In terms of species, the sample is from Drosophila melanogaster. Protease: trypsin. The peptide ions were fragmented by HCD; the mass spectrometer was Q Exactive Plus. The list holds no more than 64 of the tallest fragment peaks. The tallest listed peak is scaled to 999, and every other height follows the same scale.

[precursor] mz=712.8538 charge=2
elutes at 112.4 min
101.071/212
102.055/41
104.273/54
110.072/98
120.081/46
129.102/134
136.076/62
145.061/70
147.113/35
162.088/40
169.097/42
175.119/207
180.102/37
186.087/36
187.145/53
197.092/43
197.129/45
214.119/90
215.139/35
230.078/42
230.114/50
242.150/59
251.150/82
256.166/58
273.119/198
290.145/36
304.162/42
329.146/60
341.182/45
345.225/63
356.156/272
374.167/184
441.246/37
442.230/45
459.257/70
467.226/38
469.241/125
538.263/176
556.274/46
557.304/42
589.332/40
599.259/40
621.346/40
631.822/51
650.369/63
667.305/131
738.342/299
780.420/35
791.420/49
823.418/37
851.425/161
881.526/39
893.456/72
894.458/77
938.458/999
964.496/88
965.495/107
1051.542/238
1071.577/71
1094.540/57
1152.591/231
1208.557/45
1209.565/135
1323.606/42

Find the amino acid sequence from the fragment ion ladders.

The precursor at m/z 712.8538, charge 2+, has a neutral mass of 1423.693 Da.

y-ion ladder, read starting at the C-terminus, from H2O plus a proton (19.018):
y1 175.119: +156.101 = R
y2 304.162: +129.043 = E
y3 467.226: +163.064 = Y
y4 538.263: +71.037 = A
y5 667.305: +129.042 = E
y6 738.342: +71.037 = A
y7 851.425: +113.083 = L/I
y8 938.458: +87.033 = S
y9 1051.542: +113.084 = L/I
y10 1152.591: +101.049 = T
Delta mass, final y ion to intact peptide (MH+): 272.11 = a gap, left open

b series, read from the N-terminus, starting from a proton (1.007):
b2 145.061: +144.054 = tentatively G + S, order unknown
b3 273.119: +128.058 = Q
b4 374.167: +101.048 = T

From these steps alone: (144.054 Da)QTLSLAEAYER. L is written for L/I.

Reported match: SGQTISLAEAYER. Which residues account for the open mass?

SG accounts for the 144.054 gap (calc. 144.053).
Peptide mass: 1423.694 Da (calculated).

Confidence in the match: confident, 99%
Identified fragments:
  101.071 imm. Q
  102.055 imm. E
  136.076 imm. Y
  145.061 b2
  175.119 y1
  186.087 int. GQ
  187.145 int. TI-CO
  197.129 int. TI-H2O
  215.139 int. TI
  230.114 int. QT
  273.119 b3
  304.162 y2
  356.156 b4-H2O
  374.167 b4
  467.226 y3
  469.241 b5-H2O
  538.263 y4
  556.274 b6-H2O
  631.822 y11-H2O++
  667.305 y5
  738.342 y6
  851.425 y7
  938.458 y8
  1051.542 y9
  1152.591 y10